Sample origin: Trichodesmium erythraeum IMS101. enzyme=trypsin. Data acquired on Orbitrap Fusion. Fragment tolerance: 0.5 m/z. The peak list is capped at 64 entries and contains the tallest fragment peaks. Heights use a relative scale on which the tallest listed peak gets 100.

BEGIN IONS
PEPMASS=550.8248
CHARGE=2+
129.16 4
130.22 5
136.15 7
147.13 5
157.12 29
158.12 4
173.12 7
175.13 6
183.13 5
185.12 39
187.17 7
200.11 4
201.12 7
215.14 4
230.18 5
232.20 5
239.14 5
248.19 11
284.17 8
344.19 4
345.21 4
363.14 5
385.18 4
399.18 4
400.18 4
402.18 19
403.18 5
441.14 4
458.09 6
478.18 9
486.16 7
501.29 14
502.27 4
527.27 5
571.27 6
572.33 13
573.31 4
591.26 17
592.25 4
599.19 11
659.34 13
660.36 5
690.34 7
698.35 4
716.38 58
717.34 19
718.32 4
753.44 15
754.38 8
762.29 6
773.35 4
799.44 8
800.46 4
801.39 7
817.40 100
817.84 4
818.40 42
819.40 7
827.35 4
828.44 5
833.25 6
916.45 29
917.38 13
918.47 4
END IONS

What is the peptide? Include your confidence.
ALVTGSAVGIGR
Posterior probability: 0.99

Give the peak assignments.
817.40 [y(9)]; 716.38 [y(8)]; 185.12 [b(2)]; 916.45 [y(10)]; 157.12 [a(2) or y(1)-H2O]; 717.34 [y(8) 13C]; 402.18 [y(4)]; 501.29 [y(5)]; 917.38 [y(10) 13C]; 659.34 [y(7)]; 572.33 [y(6)]; 284.17 [b(3)]; 799.44 [y(9)-H2O]; 175.13 [y(1)]; 232.20 [y(2)]; 403.18 [y(4) 13C]; 660.36 [y(7) 13C]; 698.35 [y(8)-H2O]; 215.14 [y(2)-NH3]; 502.27 [y(5) 13C]; 345.21 [y(3)]; 573.31 [y(6) 13C]

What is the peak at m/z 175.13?
m/z 175.13 is identified as y(1), representing the last residue (R), charge 1+.